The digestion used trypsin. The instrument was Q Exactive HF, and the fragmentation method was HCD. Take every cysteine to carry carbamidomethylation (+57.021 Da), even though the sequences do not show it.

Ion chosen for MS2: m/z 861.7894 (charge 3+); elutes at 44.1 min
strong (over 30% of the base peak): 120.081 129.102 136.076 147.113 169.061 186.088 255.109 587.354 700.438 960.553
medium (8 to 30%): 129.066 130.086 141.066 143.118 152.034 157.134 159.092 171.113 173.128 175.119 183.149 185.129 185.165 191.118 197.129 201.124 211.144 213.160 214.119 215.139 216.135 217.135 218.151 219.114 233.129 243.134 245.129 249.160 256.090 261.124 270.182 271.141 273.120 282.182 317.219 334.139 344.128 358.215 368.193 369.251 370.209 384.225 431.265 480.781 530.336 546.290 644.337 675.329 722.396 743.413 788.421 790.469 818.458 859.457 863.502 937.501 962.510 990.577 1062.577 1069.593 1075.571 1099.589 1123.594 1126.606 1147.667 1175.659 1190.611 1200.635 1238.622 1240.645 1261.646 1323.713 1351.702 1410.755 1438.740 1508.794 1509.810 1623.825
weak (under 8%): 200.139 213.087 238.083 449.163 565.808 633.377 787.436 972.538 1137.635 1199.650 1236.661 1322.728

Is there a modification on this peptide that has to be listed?
None.

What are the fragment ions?
immonium F at 120.08 | y1-H2O at 129.10 | y1-NH3 at 130.09 | immonium Y at 136.08 | internal-LG-CO at 143.12 | y1 at 147.11 | b2-NH3 at 169.06 | internal-LG at 171.11 | b2 at 186.09 | internal-FA-CO at 191.12 | y2-H2O at 200.14 | y2-NH3 at 201.12 | internal-DP at 213.09 | internal-VN at 214.12 | y4++ at 216.14 | internal-PF-CO at 217.14 | y2 at 218.15 | internal-FA at 219.11 | internal-PY-CO at 233.13 | internal-PF at 245.13 | b3-H2O at 255.11 | b3-NH3 at 256.09 | internal-PY at 261.12 | internal-LGV at 270.18 | internal-GVN at 271.14 | b3 at 273.12 | y3 at 317.22 | internal-FAD at 334.14 | internal-PFI at 358.22 | b4-H2O at 368.19 | internal-GVNV at 370.21 | internal-LGVN at 384.23 | y4 at 431.27 | y9++ at 480.78 | y5 at 530.34 | y6 at 587.35 | b6-H2O at 644.34 | y7 at 700.44 | b7 at 818.46 | y8 at 863.50 | y9 at 960.55 | b9 at 1062.58 | y19++ at 1099.59 | a10 at 1147.67 | b10 at 1175.66 | y11 at 1190.61 | y21++ at 1199.65 | y12 at 1261.65 | b11 at 1322.73 | b13 at 1508.79 | b13 isotope at 1509.81 | b14 at 1623.83

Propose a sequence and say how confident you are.
GQSLYIRPFIFADDPYLGVNVAK
Match probability: 99%

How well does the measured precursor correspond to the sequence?
-2.7 ppm, based on a calculated m/z of 861.7917.